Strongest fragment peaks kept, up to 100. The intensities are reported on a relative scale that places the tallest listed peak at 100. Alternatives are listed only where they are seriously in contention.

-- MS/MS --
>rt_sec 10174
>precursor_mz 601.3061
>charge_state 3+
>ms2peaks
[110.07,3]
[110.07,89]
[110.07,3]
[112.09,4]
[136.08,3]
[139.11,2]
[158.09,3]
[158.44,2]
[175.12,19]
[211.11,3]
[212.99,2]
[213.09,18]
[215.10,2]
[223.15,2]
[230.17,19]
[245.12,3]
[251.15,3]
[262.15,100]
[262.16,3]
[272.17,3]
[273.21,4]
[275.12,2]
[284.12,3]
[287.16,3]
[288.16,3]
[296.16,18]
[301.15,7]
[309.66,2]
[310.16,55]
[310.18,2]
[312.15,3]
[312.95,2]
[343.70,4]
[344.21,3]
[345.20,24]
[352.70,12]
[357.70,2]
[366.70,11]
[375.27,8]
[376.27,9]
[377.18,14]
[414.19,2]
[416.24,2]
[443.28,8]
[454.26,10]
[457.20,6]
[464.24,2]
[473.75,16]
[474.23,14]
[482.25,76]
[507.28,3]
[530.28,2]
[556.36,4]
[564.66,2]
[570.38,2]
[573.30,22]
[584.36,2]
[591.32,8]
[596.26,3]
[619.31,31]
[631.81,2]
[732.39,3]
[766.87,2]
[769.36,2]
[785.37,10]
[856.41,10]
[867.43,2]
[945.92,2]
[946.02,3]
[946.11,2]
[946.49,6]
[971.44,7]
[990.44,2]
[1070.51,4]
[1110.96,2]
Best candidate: [+229.1629]-DHHIVDAPDVPDSR (very strong, 99%)
Mods: a TMT 6/10/11-plex tag on the N-terminus | Chemical formula: C74[13C]4H121N22[15N]O26 | Theoretical neutral mass: 1800.8958 Da | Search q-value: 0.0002 | From protein: Uncharacterized protein (CHLRE_08g375050v5, A8IZF3) | Protein's organism: Chlamydomonas reinhardtii | Residues whose order the peaks leave open: P8-D9
Fragment annotation: y2 at 262.15; Imm-H at 110.07; b2 at 482.25; b3^2 at 310.16; b3 at 619.31; b1 at 345.20; y5 at 573.30; y1 at 175.12; whole tag at 230.17; PD internal at 213.09; b6^2 at 473.75; y3 at 377.18; y4 at 474.23; b4^2 at 366.70; a2 at 454.26; y7 at 785.37; y8 at 856.41; a3 at 591.32; y9 at 971.44; b3-H2O^2 at 301.15; b6 at 946.49; y4-NH3 at 457.20; Imm-R-NH3 at 112.09; y10 at 1070.51; DAP internal at 284.12; y1-NH3 at 158.09; b4 at 732.39; HI internal at 251.15; y2-NH3 at 245.12; PDV internal at 312.15; b4-H2O^2 at 357.70; b5^2 at 416.24; b2-H2O at 464.24; HI-CO internal at 223.15; VD internal at 215.10; HH internal at 275.12

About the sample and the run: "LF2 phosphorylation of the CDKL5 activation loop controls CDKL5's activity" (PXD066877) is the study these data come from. Sample species: Chlamydomonas reinhardtii. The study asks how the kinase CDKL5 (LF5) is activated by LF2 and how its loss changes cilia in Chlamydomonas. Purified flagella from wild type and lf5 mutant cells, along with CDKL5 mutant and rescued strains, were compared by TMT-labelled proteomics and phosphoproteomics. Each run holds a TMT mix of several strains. The protease used was trypsin. Frag. method: HCD.